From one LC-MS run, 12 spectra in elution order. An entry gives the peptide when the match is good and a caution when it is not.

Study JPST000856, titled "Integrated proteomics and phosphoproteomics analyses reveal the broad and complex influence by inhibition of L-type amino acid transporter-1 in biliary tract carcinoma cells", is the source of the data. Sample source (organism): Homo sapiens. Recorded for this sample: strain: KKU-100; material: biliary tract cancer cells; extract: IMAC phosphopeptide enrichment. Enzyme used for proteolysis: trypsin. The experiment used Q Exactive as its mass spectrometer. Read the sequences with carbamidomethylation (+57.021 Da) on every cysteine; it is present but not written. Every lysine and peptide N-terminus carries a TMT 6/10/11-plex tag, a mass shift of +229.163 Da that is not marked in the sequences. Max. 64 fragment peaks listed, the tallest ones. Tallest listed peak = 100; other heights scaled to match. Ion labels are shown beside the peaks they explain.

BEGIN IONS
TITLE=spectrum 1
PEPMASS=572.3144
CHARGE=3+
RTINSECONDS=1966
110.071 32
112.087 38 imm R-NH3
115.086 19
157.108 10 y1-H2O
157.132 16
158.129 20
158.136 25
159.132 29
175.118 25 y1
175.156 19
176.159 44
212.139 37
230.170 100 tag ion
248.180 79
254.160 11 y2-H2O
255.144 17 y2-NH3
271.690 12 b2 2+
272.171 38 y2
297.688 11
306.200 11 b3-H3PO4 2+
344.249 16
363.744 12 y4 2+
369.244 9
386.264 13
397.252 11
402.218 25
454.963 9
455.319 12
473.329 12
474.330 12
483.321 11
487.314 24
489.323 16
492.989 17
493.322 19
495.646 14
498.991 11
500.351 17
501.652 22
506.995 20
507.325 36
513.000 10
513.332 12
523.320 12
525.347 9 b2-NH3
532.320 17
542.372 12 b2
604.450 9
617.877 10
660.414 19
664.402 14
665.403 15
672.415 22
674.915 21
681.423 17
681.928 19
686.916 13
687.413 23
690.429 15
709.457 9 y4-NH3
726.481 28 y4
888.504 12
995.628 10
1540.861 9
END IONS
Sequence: RRS(ph)LS(ph)PKPR
Reliability: 0.90
Chemical formula: C62[13C]8H127N21[15N]2O22P2
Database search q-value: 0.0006

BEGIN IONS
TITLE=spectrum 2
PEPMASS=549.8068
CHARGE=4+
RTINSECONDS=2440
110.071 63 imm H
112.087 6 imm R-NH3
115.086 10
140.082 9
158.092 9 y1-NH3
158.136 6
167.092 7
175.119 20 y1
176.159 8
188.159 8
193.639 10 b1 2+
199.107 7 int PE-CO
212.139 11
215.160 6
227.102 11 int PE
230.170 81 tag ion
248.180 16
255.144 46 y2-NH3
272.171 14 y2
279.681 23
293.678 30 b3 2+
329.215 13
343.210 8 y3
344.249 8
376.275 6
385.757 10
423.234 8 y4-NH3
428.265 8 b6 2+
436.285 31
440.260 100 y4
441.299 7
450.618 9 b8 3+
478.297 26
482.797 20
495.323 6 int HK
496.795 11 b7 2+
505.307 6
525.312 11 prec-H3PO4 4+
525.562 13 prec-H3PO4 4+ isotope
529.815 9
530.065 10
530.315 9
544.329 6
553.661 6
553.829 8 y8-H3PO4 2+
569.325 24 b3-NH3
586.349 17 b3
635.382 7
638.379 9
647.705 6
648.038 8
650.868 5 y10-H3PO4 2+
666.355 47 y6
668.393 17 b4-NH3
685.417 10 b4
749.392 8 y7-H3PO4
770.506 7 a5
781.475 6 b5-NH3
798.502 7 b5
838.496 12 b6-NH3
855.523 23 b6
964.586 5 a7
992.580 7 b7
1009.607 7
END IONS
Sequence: RAEVLGHKT(ph)PEPAPR
Reliability: 0.99
Chemical formula: C88[13C]8H161N26[15N]2O28P
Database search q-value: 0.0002

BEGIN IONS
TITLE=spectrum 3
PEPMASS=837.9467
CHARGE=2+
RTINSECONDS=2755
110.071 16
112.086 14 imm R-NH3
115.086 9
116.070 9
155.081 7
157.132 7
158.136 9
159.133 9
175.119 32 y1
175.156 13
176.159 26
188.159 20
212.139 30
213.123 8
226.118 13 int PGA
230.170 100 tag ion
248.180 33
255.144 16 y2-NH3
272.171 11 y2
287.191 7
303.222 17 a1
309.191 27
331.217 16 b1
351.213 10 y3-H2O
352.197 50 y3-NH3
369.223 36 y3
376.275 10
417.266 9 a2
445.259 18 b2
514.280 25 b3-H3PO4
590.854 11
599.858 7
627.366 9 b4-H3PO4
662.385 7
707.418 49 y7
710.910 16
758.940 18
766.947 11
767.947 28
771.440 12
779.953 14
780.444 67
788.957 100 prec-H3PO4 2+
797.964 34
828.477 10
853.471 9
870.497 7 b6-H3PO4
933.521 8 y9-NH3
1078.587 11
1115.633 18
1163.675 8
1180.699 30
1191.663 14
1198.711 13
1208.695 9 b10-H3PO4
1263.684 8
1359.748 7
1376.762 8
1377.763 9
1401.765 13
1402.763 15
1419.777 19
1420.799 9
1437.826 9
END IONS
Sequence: TNS(ph)LSRPGALPPR
Reliability: 0.95
Chemical formula: C66[13C]4H121N21[15N]O23P

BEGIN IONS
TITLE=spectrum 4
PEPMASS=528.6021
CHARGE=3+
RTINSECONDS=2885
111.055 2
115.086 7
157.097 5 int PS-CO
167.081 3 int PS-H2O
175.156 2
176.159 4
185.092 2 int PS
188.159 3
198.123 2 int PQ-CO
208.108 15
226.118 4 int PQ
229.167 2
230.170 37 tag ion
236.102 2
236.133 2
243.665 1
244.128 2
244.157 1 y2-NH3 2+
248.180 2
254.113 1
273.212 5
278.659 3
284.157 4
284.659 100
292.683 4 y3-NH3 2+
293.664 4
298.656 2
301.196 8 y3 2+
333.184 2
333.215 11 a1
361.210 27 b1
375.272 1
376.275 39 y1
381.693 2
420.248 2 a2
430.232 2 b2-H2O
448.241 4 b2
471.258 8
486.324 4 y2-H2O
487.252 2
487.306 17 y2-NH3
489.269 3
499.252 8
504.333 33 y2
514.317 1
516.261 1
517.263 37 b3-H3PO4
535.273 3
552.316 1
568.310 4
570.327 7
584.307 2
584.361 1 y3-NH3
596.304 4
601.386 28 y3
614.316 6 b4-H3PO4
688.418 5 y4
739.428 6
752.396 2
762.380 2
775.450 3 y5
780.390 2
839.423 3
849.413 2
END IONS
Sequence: MSS(ph)PPSSPQK
Reliability: 0.90
Also possible: MSSPPS(ph)SPQK (0.05)
The doubt is over which residue is modified.
Chemical formula: C59[13C]8H113N14[15N]2O23PS

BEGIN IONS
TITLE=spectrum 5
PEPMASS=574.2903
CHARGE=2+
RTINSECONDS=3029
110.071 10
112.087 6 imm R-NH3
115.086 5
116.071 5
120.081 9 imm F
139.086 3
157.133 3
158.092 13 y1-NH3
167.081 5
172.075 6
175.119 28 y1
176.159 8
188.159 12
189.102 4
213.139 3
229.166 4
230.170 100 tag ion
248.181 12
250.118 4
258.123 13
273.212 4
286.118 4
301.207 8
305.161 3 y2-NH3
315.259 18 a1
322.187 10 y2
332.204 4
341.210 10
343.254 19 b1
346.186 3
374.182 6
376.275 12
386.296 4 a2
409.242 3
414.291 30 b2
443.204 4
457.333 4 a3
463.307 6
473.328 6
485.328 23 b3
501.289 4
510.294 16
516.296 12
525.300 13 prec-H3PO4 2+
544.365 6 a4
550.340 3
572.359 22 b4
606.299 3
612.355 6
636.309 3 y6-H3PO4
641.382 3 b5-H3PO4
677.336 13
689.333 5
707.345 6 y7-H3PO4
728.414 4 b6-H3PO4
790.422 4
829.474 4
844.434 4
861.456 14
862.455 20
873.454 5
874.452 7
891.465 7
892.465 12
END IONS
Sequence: IAASS(ph)SFR
Reliability: 0.50
Also possible: IAASSS(ph)FR (0.35); IAAS(ph)SSFR (0.10)
The doubt is over which residue is modified.

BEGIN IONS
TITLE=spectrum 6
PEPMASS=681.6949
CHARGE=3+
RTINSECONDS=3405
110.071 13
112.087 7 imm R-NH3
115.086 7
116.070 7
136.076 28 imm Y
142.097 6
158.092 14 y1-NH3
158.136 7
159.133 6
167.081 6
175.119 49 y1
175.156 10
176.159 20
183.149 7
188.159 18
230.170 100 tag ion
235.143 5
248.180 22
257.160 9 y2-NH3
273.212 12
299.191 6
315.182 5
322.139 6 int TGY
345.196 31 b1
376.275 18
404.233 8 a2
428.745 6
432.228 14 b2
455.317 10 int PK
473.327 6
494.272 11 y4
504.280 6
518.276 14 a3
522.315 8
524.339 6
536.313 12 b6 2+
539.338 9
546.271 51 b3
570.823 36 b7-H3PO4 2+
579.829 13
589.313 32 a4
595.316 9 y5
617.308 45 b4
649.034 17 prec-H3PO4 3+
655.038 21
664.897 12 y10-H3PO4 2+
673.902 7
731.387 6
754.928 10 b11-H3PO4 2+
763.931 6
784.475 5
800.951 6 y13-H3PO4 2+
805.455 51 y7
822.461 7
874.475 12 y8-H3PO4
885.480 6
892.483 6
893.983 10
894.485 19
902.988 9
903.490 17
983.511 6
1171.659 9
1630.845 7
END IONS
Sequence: DSNAPKS(ph)PLTGYVR
Reliability: 0.99
Chemical formula: C81[13C]8H146N21[15N]2O29P
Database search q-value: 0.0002

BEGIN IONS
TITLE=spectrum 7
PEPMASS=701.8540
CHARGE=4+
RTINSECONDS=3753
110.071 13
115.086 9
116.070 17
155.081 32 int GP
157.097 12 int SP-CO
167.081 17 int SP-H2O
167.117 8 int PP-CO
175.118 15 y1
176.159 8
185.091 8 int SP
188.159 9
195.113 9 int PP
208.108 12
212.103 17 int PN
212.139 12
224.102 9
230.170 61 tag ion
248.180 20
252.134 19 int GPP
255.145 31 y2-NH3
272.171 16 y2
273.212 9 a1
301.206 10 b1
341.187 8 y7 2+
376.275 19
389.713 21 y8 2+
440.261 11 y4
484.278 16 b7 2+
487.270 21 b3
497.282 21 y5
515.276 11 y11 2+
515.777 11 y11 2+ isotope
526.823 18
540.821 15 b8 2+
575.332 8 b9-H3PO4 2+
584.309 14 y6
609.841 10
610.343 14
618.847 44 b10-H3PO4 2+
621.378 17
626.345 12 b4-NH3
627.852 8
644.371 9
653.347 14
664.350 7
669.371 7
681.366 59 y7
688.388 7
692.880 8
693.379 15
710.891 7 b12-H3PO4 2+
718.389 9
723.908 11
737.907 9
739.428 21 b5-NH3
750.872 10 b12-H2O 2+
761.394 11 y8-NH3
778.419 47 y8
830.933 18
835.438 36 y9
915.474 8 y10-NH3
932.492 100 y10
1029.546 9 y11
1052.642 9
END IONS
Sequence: AADRLPNLS(ph)SPSAEGPPGPPSGPAPR
Reliability: 0.60
Also possible: AADRLPNLSS(ph)PSAEGPPGPPSGPAPR (0.35)
The doubt is over which residue is modified.

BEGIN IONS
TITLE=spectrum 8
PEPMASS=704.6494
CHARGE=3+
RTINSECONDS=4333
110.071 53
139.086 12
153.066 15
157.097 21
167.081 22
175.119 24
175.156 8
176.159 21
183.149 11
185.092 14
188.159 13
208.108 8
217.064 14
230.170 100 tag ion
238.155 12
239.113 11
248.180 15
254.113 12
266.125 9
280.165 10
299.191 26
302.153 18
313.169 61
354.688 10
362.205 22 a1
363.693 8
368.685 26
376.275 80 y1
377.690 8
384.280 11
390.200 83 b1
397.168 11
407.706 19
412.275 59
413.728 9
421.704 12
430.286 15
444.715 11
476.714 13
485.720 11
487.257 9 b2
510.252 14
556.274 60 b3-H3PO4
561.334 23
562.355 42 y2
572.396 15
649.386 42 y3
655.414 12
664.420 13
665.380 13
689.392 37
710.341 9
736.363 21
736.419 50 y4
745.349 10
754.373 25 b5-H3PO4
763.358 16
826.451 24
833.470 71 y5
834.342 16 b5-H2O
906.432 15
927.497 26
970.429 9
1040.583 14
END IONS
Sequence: CPS(ph)PTM(ox)S(ph)LPSSWK
Reliability: 0.98
Chemical formula: C80[13C]8H142N18[15N]2O31P2S2

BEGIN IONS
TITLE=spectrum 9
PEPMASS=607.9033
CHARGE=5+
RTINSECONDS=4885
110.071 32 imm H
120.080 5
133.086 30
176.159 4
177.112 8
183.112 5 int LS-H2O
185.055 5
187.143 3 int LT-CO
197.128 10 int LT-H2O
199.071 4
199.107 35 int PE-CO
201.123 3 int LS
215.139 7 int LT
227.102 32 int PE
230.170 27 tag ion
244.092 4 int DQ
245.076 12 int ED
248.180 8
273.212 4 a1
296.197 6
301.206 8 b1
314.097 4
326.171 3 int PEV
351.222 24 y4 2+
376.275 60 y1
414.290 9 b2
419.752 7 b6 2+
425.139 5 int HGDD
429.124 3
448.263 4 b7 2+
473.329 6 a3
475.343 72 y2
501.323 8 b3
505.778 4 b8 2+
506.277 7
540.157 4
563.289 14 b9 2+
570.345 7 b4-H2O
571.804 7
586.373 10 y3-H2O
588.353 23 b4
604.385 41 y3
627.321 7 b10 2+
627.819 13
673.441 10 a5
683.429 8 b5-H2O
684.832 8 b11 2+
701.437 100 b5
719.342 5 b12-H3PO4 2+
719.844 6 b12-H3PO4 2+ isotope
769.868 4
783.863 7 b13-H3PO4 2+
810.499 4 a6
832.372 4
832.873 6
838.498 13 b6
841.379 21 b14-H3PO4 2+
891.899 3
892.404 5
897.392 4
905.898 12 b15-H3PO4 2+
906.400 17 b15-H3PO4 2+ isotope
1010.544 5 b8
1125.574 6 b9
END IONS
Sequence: ALSSLHGDDQDS(ph)EDEVLTIPEVK
Reliability: 0.99
Chemical formula: C121[13C]8H210N29[15N]2O50P
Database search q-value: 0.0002

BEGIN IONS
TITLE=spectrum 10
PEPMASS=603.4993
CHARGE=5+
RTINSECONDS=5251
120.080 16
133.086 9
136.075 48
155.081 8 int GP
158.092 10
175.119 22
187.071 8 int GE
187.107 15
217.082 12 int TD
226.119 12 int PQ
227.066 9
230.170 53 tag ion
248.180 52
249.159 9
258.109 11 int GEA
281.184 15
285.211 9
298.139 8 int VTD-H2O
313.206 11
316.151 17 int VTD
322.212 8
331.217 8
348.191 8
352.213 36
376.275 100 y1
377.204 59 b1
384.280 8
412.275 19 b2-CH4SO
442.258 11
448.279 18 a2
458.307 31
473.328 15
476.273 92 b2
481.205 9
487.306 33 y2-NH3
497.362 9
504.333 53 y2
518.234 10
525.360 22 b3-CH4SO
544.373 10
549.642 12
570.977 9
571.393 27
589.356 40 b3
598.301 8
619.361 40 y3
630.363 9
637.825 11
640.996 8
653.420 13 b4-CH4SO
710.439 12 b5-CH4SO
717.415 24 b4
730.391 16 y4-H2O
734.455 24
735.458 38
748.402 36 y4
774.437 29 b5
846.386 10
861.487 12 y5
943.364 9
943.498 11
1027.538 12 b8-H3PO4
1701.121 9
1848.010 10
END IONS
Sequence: M(ox)VIQGPSS(ph)PQGEAMVTDVLEDQK
Reliability: 0.70
Also possible: M(ox)VIQGPS(ph)SPQGEAMVTDVLEDQK (0.30)
The doubt is over which residue is modified.

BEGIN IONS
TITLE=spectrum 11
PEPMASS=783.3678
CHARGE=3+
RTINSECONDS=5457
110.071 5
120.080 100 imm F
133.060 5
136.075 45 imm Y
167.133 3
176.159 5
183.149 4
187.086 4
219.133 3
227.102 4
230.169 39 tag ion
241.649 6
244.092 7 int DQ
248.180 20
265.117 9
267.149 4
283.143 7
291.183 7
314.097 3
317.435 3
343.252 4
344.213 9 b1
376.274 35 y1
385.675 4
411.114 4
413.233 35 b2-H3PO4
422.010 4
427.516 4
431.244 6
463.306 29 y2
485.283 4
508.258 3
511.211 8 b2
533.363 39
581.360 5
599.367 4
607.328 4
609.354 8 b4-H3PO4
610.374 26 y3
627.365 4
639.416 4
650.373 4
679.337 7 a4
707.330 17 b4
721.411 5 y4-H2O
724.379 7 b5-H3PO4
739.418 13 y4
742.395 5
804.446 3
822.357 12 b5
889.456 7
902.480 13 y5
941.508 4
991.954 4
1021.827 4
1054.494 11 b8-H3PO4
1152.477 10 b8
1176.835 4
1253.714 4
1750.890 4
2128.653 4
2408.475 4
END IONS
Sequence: NS(ph)PVDQSDFFYEFSK
Reliability: 0.99
Chemical formula: C99[13C]8H153N20[15N]2O35P
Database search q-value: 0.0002

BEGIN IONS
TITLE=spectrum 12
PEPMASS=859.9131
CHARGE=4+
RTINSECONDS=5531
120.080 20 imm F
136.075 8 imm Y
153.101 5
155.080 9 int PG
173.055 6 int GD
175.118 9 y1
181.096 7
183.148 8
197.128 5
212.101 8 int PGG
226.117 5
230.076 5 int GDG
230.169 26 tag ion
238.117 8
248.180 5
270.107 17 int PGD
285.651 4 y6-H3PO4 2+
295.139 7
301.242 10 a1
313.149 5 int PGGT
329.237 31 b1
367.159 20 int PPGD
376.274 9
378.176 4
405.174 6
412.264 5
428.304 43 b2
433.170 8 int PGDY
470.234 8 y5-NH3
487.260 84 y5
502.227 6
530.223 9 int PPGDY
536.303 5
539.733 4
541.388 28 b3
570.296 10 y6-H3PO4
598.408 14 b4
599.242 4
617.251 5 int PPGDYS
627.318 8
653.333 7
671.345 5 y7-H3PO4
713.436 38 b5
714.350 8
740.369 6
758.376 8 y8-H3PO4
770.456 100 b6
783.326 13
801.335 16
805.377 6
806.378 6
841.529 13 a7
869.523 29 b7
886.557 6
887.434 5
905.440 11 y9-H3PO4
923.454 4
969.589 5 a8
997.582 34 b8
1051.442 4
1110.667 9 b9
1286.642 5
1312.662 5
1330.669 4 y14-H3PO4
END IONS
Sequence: VVLGDGVQLPPGDYSTT(ph)PGGTLFSTT(ph)PGGTR
Reliability: 0.50
Also possible: VVLGDGVQLPPGDY(ph)STTPGGTLFSTT(ph)PGGTR (0.15); VVLGDGVQLPPGDYS(ph)TTPGGTLFSTT(ph)PGGTR (0.10); VVLGDGVQLPPGDYST(ph)TPGGTLFSTT(ph)PGGTR (0.10)
The doubt is over which residue is modified.